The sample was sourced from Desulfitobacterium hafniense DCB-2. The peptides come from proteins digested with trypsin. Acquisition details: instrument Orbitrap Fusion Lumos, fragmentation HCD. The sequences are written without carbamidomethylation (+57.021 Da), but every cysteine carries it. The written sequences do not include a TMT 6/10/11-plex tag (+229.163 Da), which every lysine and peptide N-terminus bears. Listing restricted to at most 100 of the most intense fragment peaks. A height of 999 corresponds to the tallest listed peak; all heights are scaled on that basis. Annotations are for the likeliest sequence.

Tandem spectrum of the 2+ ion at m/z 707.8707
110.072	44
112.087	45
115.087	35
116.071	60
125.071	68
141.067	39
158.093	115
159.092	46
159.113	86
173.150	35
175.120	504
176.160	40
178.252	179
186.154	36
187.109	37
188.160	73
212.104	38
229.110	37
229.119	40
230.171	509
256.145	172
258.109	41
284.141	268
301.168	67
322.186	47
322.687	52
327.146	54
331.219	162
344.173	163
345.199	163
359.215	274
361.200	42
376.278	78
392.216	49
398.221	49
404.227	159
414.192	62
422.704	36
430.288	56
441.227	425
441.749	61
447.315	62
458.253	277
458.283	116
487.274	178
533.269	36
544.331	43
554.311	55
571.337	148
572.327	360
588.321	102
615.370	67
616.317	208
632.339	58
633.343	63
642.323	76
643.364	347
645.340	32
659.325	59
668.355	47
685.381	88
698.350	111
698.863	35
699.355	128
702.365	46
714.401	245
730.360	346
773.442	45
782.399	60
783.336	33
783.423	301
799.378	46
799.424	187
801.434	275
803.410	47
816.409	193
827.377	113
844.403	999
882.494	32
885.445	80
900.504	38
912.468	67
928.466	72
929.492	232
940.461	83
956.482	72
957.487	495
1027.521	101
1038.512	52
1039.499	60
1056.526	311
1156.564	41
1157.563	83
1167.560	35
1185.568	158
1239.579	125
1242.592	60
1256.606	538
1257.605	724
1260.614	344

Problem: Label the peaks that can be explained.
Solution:
y1: 175.120
y2: 361.200
y3: 458.253
y4: 571.337
y5: 685.381
y6: 799.424
y7: 928.466
y8: 1056.526
b1: 359.215
b2: 487.274
b3: 616.317
b4: 730.360
b5: 844.403
b6: 957.487
y1-NH3: 158.093
y2-NH3: 344.173
y3-NH3: 441.227
y4-NH3: 554.311
y5-NH3: 668.355
y6-NH3: 782.399
y8-H2O: 1038.512
y8-NH3: 1039.499
b5-NH3: 827.377
b6-NH3: 940.461
a1: 331.219
a3: 588.321
a4: 702.365
a5: 816.409
a6: 929.492
precursor-H2O²⁺: 698.863
precursor-NH3²⁺: 699.355
int(PW-CO): 256.145
int(QE): 258.109
int(PW): 284.141
immonium R-NH3: 112.087
immonium W: 159.092
intact tag: 230.171

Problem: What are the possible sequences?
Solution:
- EQENNLPWR 0.99

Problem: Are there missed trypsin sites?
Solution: None present.

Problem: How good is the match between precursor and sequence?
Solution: Error +4.6 ppm vs. calculated m/z 707.8675.